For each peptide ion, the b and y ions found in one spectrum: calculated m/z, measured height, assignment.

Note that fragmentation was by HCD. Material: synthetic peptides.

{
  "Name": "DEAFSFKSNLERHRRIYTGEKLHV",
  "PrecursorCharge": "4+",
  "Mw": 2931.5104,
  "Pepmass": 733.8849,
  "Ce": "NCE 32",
  "mass_to_charge": [118.086, 245.077, 255.145, 316.114, 368.229, 463.182, 703.387, 746.086, 795.108, 824.119, 855.770, 873.142, 893.465, 896.821, 897.498],
  "rel": [6, 100, 45, 51, 4, 4, 7, 8, 10, 36, 11, 25, 6, 19, 22],
  "label": ["y1", "b2", "y2", "b3", "y3", "b4", "y17^3+", "y18^3+", "y19^3+", "y20^3+", "b21^3+", "y21^3+", "b22^3+", "y22^3+", "y14^2+"]
}

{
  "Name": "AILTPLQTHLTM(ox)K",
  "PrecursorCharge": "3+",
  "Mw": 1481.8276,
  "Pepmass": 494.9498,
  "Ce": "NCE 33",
  "mass_to_charge": [147.113, 185.128, 294.148, 298.213, 323.173, 395.196, 437.726, 494.268, 496.313, 508.280, 542.795, 593.318, 645.339, 649.860, 874.445, 987.529, 1084.582],
  "rel": [26, 39, 5, 6, 3, 10, 2, 9, 4, 6, 100, 28, 7, 6, 12, 6, 11],
  "label": ["y1", "b2", "y2", "b3", "y5^2+", "y3", "y7^2+", "y8^2+", "b5", "y4", "y9^2+", "y10^2+", "y5", "y11^2+", "y7", "y8", "y9"]
}

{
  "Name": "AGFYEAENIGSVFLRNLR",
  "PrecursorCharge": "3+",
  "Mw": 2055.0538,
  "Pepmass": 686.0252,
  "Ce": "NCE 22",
  "mass_to_charge": [175.119, 276.134, 439.198, 531.314, 568.240, 587.856, 639.277, 644.878, 709.399, 744.918, 809.439, 890.971, 964.505],
  "rel": [4, 28, 9, 14, 15, 4, 6, 13, 43, 76, 100, 78, 5],
  "label": ["y1", "b3", "b4", "y9^2+", "b5", "y10^2+", "b6", "y11^2+", "y12^2+", "y13^2+", "y14^2+", "y15^2+", "y16^2+"]
}

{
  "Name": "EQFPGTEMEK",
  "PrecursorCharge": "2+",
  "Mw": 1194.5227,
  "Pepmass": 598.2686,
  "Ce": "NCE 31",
  "mass_to_charge": [147.113, 258.108, 276.155, 396.184, 405.177, 407.196, 469.718, 536.238, 637.286, 694.308, 791.360, 938.429],
  "rel": [5, 35, 4, 45, 4, 6, 9, 5, 5, 21, 100, 32],
  "label": ["y1", "b2", "y2", "y7^2+", "b3", "y3", "y8^2+", "y4", "y5", "y6", "y7", "y8"]
}

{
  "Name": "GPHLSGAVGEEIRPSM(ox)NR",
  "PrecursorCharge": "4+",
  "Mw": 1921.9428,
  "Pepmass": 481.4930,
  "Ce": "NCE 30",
  "mass_to_charge": [155.081, 175.119, 292.140, 310.661, 360.195, 388.695, 405.224, 445.237, 453.227, 492.257, 509.759, 549.278, 574.280, 602.791, 620.315, 652.325, 719.383, 776.405],
  "rel": [3, 8, 2, 3, 2, 6, 2, 15, 1, 3, 28, 4, 16, 100, 49, 8, 8, 3],
  "label": ["b2", "y1", "b3", "b7^2+", "b8^2+", "y6^2+", "b4", "y7^2+", "b10^2+", "b5", "y8^2+", "b6", "y9^2+", "y10^2+", "b7", "y11^2+", "b8", "b9"]
}

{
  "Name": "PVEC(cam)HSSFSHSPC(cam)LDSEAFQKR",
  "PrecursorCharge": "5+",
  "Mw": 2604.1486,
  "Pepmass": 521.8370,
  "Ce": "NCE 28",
  "mass_to_charge": [175.119, 197.128, 289.674, 303.214, 312.134, 325.193, 355.650, 390.166, 419.177, 431.272, 433.230, 450.887, 479.898, 504.871, 547.285, 578.341, 580.908, 609.919, 627.301, 632.628, 649.378, 661.639, 675.827, 813.345, 865.453, 870.859, 1031.425],
  "rel": [13, 21, 19, 10, 22, 65, 12, 28, 23, 26, 27, 99, 24, 13, 18, 23, 22, 11, 37, 13, 21, 18, 100, 9, 11, 12, 9],
  "label": ["y1", "b2", "y4^2+", "y2", "b5^2+", "y5^2+", "b6^2+", "b10^3+", "b11^3+", "y3", "y7^2+", "y11^3+", "y12^3+", "b13^3+", "y9^2+", "y4", "b15^3+", "b16^3+", "y10^2+", "y16^3+", "y5", "y17^3+", "y11^2+", "b14^2+", "y7", "b15^2+", "b9"]
}

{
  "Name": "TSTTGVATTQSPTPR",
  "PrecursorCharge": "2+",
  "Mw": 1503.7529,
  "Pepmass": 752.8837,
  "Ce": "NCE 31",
  "mass_to_charge": [189.087, 272.172, 290.135, 373.219, 391.182, 448.204, 470.272, 547.272, 557.304, 685.363, 786.410, 887.458, 958.495, 1057.564, 1114.585, 1215.633, 1316.680],
  "rel": [6, 6, 2, 2, 1, 3, 11, 3, 18, 14, 22, 49, 100, 18, 40, 14, 5],
  "label": ["b2", "y2", "b3", "y3", "b4", "b5", "y4", "b6", "y5", "y6", "y7", "y8", "y9", "y10", "y11", "y12", "y13"]
}

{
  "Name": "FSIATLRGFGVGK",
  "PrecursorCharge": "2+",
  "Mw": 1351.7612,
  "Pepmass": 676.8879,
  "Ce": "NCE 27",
  "mass_to_charge": [147.113, 204.134, 235.108, 303.203, 348.192, 360.224, 419.229, 467.777, 503.296, 507.293, 559.838, 564.314, 603.354, 633.361, 720.415, 789.462, 833.499, 846.483, 934.547, 993.552, 1005.584, 1050.573, 1118.668, 1149.641, 1205.700, 1206.663],
  "rel": [28, 100, 42, 13, 20, 31, 13, 8, 35, 5, 91, 25, 64, 7, 26, 21, 30, 4, 76, 23, 93, 26, 27, 91, 10, 36],
  "label": ["y1", "y2", "b2", "y3", "b3", "y4", "b4", "y9^2+", "y10^2+", "y5", "y11^2+", "y6", "y12^2+", "b6", "y7", "b7", "y8", "b8", "y9", "b9", "y10", "b10", "y11", "b11", "y12", "b12"]
}

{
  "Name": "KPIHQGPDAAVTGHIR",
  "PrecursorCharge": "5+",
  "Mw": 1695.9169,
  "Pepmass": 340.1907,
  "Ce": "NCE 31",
  "mass_to_charge": [175.119, 213.135, 226.155, 228.138, 238.653, 241.645, 288.203, 292.169, 302.682, 331.193, 339.239, 341.703, 377.222, 379.719, 425.262, 437.233, 472.751, 476.298, 482.283, 583.331, 604.357, 661.378, 682.399, 873.458],
  "rel": [37, 43, 4, 1, 3, 30, 36, 67, 7, 52, 4, 22, 4, 6, 22, 43, 12, 11, 81, 100, 5, 7, 6, 3],
  "label": ["y1", "y3^2+", "b2", "y6^3+", "b4^2+", "y4^2+", "y2", "y5^2+", "b5^2+", "b6^2+", "b3", "y6^2+", "y7^2+", "b7^2+", "y3", "b8^2+", "b9^2+", "b4", "y4", "y5", "b5", "b6", "y6", "b8"]
}

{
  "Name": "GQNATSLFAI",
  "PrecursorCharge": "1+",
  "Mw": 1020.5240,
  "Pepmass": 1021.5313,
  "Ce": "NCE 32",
  "mass_to_charge": [186.087, 203.139, 300.130, 350.207, 371.167, 472.215, 559.247, 672.331, 819.400],
  "rel": [100, 17, 77, 28, 100, 57, 23, 51, 23],
  "label": ["b2", "y2", "b3", "y3", "b4", "b5", "b6", "b7", "b8"]
}

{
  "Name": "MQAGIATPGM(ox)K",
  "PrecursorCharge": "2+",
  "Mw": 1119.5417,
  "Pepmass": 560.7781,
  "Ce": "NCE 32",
  "mass_to_charge": [147.113, 260.106, 294.148, 331.143, 351.170, 388.165, 448.222, 495.258, 501.249, 549.270, 572.286, 620.307, 733.391, 790.413, 861.450, 989.508],
  "rel": [5, 87, 6, 23, 5, 9, 100, 2, 3, 20, 1, 33, 7, 30, 58, 3],
  "label": ["y1", "b2", "y2", "b3", "y3", "b4", "y4", "y10^2+", "b5", "y5", "b6", "y6", "y7", "y8", "y9", "y10"]
}

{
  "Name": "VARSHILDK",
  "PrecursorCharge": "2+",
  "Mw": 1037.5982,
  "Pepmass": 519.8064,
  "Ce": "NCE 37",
  "mass_to_charge": [147.113, 171.113, 262.140, 276.156, 327.214, 332.698, 375.224, 446.754, 551.305, 664.389, 777.473, 892.500],
  "rel": [96, 8, 48, 27, 5, 18, 20, 14, 100, 32, 18, 23],
  "label": ["y1", "b2", "y2", "b5^2+", "b3", "b6^2+", "y3", "b8^2+", "b5", "b6", "b7", "b8"]
}

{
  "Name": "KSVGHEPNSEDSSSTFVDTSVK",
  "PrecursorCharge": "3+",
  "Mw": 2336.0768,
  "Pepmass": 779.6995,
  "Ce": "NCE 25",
  "mass_to_charge": [147.113, 216.134, 246.181, 434.261, 448.740, 468.730, 533.252, 549.288, 590.765, 634.281, 648.356, 677.797, 721.313, 771.837, 795.425, 845.371, 896.472, 952.419, 983.504, 1061.482, 1070.536, 1157.568, 1272.595],
  "rel": [21, 36, 11, 20, 11, 10, 35, 28, 58, 95, 39, 64, 46, 39, 77, 30, 65, 19, 62, 100, 66, 26, 20],
  "label": ["y1", "b2", "y2", "y4", "y8^2+", "b9^2+", "b10^2+", "y5", "b11^2+", "b12^2+", "y6", "b13^2+", "b14^2+", "b15^2+", "y7", "b16^2+", "y8", "b18^2+", "y9", "y20^2+", "y10", "y11", "y12"]
}